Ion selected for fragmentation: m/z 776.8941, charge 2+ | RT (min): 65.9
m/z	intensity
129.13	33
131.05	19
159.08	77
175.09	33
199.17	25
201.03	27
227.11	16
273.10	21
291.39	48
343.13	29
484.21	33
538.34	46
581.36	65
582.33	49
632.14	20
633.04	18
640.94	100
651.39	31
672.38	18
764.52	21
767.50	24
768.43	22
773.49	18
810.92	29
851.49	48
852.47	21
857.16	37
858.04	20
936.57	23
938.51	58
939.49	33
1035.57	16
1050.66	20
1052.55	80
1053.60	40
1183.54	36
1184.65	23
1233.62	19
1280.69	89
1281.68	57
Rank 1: SANPMNSSLLSLYR
Probability: 99%
Other contenders: none in contention
Modifications: none | Calculated mass: 1551.7715 Da | Intensity explained: 61% | Cleavages seen: 10 of 13 | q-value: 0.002 | Protein match: Nuclear valosin-containing protein-like (Nvl, Q9DBY8) | Protein positions: 114-127 | Observed mass: 1551.774 Da | Cleavage: one end was not made by the enzyme
Explained peaks:
- a2, 131.05
- b2, 159.08
- y1, 175.09
- b3, 273.10
- b5-17, 484.21
- y4, 538.34
- y11(2+), 640.94
- y5, 651.39
- y6, 764.52
- y7, 851.49
- y7 13C, 852.47
- y8, 938.51
- y8 13C, 939.49
- y9-17, 1035.57
- y9, 1052.55
- y9 13C, 1053.60
- y10, 1183.54
- y10 13C, 1184.65
- y11, 1280.69
- y11 13C, 1281.68

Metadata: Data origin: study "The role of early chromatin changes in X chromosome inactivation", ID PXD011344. Sampled organism(s): Mus musculus. Sample details: strain: TX1072 female embryonic stem cell line or derived clone; material: embryonic stem cell nuclear extract; extract: anti-FLAG immunoprecipitation, on-bead digest. The protease used was trypsin. Fragmentation: HCD; instrument: Orbitrap Fusion. The fragment scans are low resolution (about ±0.5 m/z).